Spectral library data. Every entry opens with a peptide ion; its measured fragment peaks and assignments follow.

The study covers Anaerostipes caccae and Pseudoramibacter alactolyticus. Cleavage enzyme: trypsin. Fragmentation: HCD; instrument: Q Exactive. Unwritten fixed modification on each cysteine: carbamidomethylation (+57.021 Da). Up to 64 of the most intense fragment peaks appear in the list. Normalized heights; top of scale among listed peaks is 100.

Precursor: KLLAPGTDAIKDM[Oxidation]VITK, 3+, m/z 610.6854
1157.584 | 6
1034.585 | 8 y9+
1008.509 | 18
1005.467 | 8
977.505 | 6
963.552 | 7 y8+
867.502 | 8 b9+
850.476 | 14 y7+
834.466 | 7
798.395 | 6
796.456 | 9 b8+
794.933 | 13 y15++
786.476 | 7 y7-CH4SO+
778.442 | 5 b8-H2O+
762.936 | 5 y15-CH4SO++
756.361 | 5
745.463 | 8
738.395 | 26 y14++
730.398 | 7
729.387 | 6 y14-H2O++
722.376 | 8 y6+
706.391 | 13 y14-CH4SO++
702.873 | 75 y13++
702.366 | 7
701.867 | 6
694.873 | 14
693.868 | 14 y13-H2O++
692.347 | 7
685.869 | 6 b13++
670.871 | 27 y13-CH4SO++
632.382 | 12
575.359 | 6
555.278 | 12 internal-PGTDAI
519.301 | 9
442.192 | 14 internal-PGTDA
426.306 | 14 b4+
420.228 | 6
371.157 | 11 internal-PGTD
361.245 | 11 y3+
355.271 | 6 b3+
355.069 | 20
294.181 | 7
248.161 | 29 y2+
246.091 | 9
242.186 | 10 b2+
230.150 | 7 y2-H2O+
227.175 | 13
225.159 | 7 b2-NH3+
224.176 | 6 b2-H2O+
217.137 | 7
215.138 | 13
201.123 | 7
199.180 | 9
197.165 | 20
187.144 | 15
185.164 | 12
185.128 | 7
175.118 | 6
157.134 | 7
155.081 | 5
147.113 | 21 y1+
136.075 | 9
130.086 | 13 y1-NH3+
129.102 | 100 y1-H2O+
Probability correct: 0.99

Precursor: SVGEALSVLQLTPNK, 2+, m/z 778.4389
1369.771 | 44 y13+
1279.534 | 6
1278.556 | 5
1242.512 | 5
1184.698 | 15
1183.710 | 38 y11+
1116.493 | 9
1112.670 | 55 y10+
1052.523 | 6
1001.452 | 7
999.584 | 82 y9+
912.556 | 26 y8+
854.382 | 8
813.483 | 49 y7+
725.382 | 5 b8-H2O+
717.397 | 5
700.398 | 22 y6+
683.372 | 8 y6-NH3+
626.322 | 6
624.371 | 7
572.340 | 18 y5+
557.295 | 6 b6+
541.338 | 6
539.281 | 12 b6-H2O+
529.299 | 7 a6+
512.271 | 5
459.256 | 56 y4+
444.210 | 14 b5+
441.246 | 12 y4-H2O+
440.211 | 5
428.249 | 6 internal-SVLQ
426.197 | 23 b5-H2O+
409.172 | 11
373.171 | 10 b4+
371.191 | 5 internal-GEAL
358.208 | 100 y3+
357.177 | 5 internal-VGEA
355.234 | 6 internal-LQL
355.160 | 12 b4-H2O+
345.177 | 6 a4+
341.182 | 9 y3-NH3+
340.197 | 8 y3-H2O+
338.134 | 7
325.188 | 6
310.141 | 5
286.141 | 5 internal-VGE
272.161 | 6 internal-ALS
261.156 | 16 y2+
258.108 | 43 internal-GEA
249.159 | 15
244.129 | 23 b3+
242.149 | 9 internal-LQ
212.103 | 11 internal-PN
201.123 | 9 internal-LS
201.087 | 6 internal-EA
187.144 | 5
187.108 | 41 b2+
187.071 | 26 internal-GE
185.128 | 7 internal-AL
159.113 | 79 a2+
159.077 | 5 internal-GE-CO
136.076 | 18
129.102 | 9 y1-H2O+
120.081 | 6
Probability correct: 0.99